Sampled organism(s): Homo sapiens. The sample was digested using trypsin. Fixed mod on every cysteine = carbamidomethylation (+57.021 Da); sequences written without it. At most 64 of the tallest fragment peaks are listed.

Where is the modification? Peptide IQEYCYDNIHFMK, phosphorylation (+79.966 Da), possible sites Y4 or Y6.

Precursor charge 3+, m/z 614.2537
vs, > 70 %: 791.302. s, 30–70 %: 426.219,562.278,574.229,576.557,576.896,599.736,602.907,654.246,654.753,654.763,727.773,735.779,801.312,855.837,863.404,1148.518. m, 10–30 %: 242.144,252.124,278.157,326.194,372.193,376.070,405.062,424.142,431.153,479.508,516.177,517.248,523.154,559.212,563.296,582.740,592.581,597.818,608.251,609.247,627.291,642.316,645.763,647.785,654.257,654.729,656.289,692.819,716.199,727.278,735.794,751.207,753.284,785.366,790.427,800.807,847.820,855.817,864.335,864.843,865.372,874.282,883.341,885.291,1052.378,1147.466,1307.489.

Y6 accounts for y8^2 at 574.229, y9^2 at 654.246 and y8 at 1147.466, which Y4 cannot do. site: Y6 | peptide: IQEYCY[Phospho]DNIHFMK.

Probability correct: 0.99
Ions assigned: {"278.16": "y2", "562.28": "y4", "1147.47": "y8", "574.23": "y8^2", "1307.49": "y9", "654.25": "y9^2", "735.78": "y10^2", "864.34": "y12^2", "576.56": "y12^3", "847.82": "b12^2", "791.30": "y11-18^2", "855.82": "y12-17^2", "608.25": "p-18^3", "576.90": "y12^3 13C", "654.75": "y9^2 13C", "864.84": "y12^2 13C"}